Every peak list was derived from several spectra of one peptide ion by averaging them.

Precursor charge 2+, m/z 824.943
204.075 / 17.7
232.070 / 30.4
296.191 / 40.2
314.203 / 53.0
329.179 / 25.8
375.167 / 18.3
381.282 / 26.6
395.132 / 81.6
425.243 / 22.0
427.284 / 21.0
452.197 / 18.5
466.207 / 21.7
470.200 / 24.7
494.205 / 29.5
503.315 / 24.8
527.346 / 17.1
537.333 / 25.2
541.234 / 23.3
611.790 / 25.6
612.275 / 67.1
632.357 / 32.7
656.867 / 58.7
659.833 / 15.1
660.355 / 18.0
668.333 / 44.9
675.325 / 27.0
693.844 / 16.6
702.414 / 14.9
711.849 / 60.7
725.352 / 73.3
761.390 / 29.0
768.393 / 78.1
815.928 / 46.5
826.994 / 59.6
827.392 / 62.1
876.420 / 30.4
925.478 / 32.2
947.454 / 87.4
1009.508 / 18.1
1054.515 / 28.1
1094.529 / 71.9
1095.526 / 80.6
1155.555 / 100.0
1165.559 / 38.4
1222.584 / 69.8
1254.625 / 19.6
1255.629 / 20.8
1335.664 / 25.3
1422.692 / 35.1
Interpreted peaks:
mz,ion
503.315,y4
632.357,y5 +E
761.390,y6 +E
876.420,y7 +D
947.454,y8 +A
1094.529,y9 +F
1165.559,y10 +A
1222.584,y11 +G
611.790,y11++
1335.664,y12 +L
668.333,y12++
1422.692,y13 +S
711.849,y13++
768.393,y14++ +L
314.203,b3 +ILS
427.284,b4 +L
702.414,b7 +GAF
659.833,y12-NH3++
296.191,b3-H2O
537.333,b6-H2O
815.928,p-H2O++
329.179,int. SLGA
1095.526,y9 iso1
Plausible peptides:
1. ILSLGAFADEEEVKK (confident)
Bond coverage: 11 of 14
Order not fixed by the main ion series: E12-K15

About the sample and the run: The sample was obtained from Zea mays. Method used for fragmentation: CID.